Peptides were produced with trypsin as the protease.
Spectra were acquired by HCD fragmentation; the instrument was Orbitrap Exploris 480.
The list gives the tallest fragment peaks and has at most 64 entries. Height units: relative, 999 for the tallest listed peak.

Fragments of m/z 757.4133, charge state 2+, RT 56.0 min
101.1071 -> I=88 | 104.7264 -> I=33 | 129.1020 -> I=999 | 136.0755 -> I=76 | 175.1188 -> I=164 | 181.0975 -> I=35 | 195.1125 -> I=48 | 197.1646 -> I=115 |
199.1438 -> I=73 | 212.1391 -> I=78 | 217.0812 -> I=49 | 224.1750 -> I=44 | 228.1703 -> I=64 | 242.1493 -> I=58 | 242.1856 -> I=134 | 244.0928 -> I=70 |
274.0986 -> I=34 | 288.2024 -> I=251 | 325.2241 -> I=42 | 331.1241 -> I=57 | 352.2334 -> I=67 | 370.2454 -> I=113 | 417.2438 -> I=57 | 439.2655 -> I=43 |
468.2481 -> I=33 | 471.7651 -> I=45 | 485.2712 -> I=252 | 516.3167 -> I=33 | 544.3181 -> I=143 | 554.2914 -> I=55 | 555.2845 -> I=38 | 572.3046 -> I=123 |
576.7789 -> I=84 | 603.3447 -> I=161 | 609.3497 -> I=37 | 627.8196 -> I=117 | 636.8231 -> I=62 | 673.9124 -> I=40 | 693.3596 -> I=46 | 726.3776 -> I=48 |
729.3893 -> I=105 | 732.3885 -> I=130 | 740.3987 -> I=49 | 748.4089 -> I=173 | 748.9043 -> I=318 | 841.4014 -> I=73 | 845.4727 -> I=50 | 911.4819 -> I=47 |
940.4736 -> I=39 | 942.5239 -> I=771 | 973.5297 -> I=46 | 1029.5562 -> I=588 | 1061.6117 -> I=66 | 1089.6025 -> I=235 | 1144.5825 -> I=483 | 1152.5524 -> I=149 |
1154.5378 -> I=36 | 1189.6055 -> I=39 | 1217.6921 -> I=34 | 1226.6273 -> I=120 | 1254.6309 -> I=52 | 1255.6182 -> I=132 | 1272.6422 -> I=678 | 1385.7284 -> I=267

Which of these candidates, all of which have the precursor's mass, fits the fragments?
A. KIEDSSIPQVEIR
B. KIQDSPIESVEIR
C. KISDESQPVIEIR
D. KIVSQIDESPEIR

Candidate B: KIQDSPIESVEIR.

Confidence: 99%
Interpreted peaks: {"a1": 101.11, "y1": 175.12, "internal ES": 217.08, "b2-H2O": 224.18, "internal IQ": 242.15, "b2": 242.19, "internal QD": 244.09, "y2": 288.20, "internal QDS": 331.12, "b3-H2O": 352.23, "b3": 370.25, "y3": 417.24, "b4-NH3": 468.25, "y8^2": 471.77, "b4": 485.27, "y4": 516.32, "b5-H2O": 554.29, "b5": 572.30, "y5": 603.34, "y11-H2O^2": 627.82, "y11^2": 636.82, "y12^2": 693.36, "y6": 732.39, "precursor-H2O^2": 748.41, "precursor-NH3^2": 748.90, "y7": 845.47, "b8": 911.48, "y8": 942.52, "y9": 1029.56, "y10": 1144.58, "b11": 1226.63, "y11-H2O": 1254.63, "y11-NH3": 1255.62, "y11": 1272.64, "y12": 1385.73}